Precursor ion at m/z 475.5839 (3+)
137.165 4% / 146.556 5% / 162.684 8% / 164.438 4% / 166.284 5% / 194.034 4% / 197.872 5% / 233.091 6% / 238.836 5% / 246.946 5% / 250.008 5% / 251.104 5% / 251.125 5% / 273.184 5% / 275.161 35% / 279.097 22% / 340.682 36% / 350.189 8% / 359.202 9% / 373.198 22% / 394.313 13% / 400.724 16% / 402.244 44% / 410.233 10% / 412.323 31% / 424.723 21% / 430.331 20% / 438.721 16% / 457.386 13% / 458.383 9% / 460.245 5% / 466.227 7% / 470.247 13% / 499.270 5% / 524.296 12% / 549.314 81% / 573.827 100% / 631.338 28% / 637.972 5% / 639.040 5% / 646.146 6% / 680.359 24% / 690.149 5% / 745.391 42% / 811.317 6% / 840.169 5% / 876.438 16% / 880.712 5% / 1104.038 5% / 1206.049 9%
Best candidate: YDVKAPAMFNIR (confident)
Calculated mass: 1423.7282 Da
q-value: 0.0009
Protein: Small ribosomal subunit protein eS1 (RPS3A, P61247)
Protein positions: 31-42
Species: Homo sapiens
Ion assignments: 402.244: y3 | 549.314: y4 | 275.161: y4++ | 680.359: y5 | 340.682: y5++ | 424.723: y7++ | 460.245: y8++ | 524.296: y9++ | 573.827: y10++ | 631.338: y11++ | 279.097: b2 | 745.391: b7 | 373.198: b7++ | 876.438: b8 | 438.721: b8++ | 251.104: a2

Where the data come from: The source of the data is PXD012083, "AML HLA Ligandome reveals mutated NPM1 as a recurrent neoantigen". Sample from Homo sapiens. Conditions of this sample: material: peripheral blood mononuclear cells; clinical group: acute myeloid leukemia; extract: HLA-bound peptides (immunoprecipitation). The peptides went into the measurement without being digested by a protease. Fragmentation by CID.